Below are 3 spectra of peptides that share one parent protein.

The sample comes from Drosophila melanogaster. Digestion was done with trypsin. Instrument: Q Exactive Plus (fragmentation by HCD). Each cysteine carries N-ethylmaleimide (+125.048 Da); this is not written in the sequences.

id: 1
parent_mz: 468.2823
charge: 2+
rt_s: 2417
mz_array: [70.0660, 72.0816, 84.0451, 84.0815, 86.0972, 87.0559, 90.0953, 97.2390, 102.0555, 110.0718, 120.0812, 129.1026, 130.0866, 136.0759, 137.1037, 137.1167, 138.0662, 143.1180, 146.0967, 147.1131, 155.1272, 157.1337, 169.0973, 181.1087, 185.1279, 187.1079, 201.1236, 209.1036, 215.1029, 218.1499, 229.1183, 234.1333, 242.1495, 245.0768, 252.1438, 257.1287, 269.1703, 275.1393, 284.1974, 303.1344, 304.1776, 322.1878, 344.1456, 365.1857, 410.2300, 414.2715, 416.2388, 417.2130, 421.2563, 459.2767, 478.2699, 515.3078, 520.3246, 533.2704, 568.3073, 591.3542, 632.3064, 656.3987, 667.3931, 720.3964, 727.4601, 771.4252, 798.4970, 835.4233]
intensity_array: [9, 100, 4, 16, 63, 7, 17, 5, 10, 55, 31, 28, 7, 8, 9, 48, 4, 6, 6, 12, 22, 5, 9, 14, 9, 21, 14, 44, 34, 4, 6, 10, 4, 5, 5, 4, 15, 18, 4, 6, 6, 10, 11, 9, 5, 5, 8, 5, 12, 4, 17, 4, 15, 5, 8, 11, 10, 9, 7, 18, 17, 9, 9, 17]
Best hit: HAIVVFNK(+8.01), probability 99%
Identified fragments: 72.08 is V immonium; 86.10 is L/I immonium; 110.07 is H immonium; 137.12 is y1-H2O; 209.10 is b2; 120.08 is F immonium; 155.13 is y1; 727.46 is y6; 520.32 is b5; 269.17 is y2; 181.11 is a2; 421.26 is b4; 322.19 is b3; 185.13 is int. AI; 798.50 is y7; 416.24 is y3; 87.06 is N immonium; 667.39 is b6; 304.18 is b3-H2O; 252.14 is y2-NH3; 157.13 is int. AI-CO; 284.20 is int. AIV; 515.31 is y4; 459.28 is p-H2O++

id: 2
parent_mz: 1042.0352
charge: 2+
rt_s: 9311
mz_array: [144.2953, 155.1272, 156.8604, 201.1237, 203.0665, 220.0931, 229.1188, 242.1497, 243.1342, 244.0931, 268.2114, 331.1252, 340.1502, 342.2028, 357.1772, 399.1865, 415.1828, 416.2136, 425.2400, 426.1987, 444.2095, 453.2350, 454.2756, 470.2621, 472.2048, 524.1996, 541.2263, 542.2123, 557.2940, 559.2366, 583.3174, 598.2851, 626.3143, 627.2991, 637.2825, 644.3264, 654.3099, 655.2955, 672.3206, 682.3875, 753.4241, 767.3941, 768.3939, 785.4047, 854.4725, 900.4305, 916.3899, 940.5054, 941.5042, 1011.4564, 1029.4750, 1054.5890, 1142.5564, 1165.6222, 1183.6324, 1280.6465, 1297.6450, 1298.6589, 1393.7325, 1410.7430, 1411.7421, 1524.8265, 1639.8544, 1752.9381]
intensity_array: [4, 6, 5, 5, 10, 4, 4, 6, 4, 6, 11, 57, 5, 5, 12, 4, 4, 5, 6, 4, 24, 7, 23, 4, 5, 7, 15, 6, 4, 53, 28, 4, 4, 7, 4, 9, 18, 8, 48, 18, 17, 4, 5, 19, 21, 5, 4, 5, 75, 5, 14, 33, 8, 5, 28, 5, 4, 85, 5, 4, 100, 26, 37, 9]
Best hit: SDQLDILDEISTAVEGELK(+8.01), probability 99%
Identified fragments: 1411.74 is y13; 1298.66 is y12; 941.50 is y9; 331.13 is b3; 559.24 is b5; 672.32 is b6; 1639.85 is y15; 1054.59 is y10; 583.32 is y5; 1183.63 is y11; 1524.83 is y14; 444.21 is b4; 454.28 is y4; 854.47 is y8; 785.40 is b7; 682.39 is y6; 654.31 is b6-H2O; 753.42 is y7; 541.23 is b5-H2O; 1029.48 is b9; 357.18 is int. DQL; 268.21 is y2; 203.07 is b2; 1752.94 is y16; 644.33 is a6; 1142.56 is b10; 655.30 is b6-NH3; 155.13 is y1; 242.15 is int. QL; 244.09 is int. DQ; 542.21 is b5-NH3; 1393.73 is y13-H2O; 1011.46 is b9-H2O; 472.20 is int. DQLD; 342.20 is int. LDI; 416.21 is a4; 900.43 is b8; 1165.62 is y11-H2O; 201.12 is int. IS; 1280.65 is y12-H2O; 767.39 is b7-H2O; 229.12 is int. LD; 415.18 is int. VEGE; 243.13 is int. EI; 426.20 is b4-H2O; 470.26 is int. QLDI

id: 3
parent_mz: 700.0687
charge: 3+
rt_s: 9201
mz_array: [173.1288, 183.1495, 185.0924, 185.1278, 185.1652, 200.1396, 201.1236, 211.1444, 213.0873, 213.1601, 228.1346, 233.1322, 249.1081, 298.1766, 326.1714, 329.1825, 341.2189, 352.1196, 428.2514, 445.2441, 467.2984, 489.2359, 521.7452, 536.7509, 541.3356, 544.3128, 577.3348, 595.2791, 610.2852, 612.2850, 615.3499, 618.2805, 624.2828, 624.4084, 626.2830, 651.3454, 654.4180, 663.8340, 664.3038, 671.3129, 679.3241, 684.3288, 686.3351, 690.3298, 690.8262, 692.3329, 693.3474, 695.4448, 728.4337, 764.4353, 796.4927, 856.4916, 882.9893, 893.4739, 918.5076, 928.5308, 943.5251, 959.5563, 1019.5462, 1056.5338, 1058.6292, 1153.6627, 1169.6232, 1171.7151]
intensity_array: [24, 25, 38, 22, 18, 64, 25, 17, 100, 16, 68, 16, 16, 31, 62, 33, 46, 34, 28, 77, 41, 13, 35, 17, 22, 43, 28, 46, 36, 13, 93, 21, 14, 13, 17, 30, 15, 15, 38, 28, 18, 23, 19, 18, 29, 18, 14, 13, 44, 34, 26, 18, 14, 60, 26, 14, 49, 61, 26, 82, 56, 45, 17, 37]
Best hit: SLQVLLGSFPISQLAVPYR(+10.01), probability 99%
Identified fragments: 615.35 is y5; 445.24 is y3; 943.53 is y8; 341.22 is int. LQV; 1153.66 is y10; 728.43 is y6; 544.31 is y4; 329.18 is b3; 298.18 is int. PIS; 577.33 is y10++; 428.25 is b4; 201.12 is b2; 173.13 is a2; 185.13 is y1; 541.34 is b5; 856.49 is y7; 654.42 is b6

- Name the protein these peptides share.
  Guanine nucleotide-binding protein-like 1 (Ns4, Q9VIJ9).

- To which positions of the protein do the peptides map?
  HAIVVFNK (205-212), SDQLDILDEISTAVEGELK (295-313), SLQVLLGSFPISQLAVPYR (396-414).

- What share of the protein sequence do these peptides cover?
  8% (46 of 575 residues).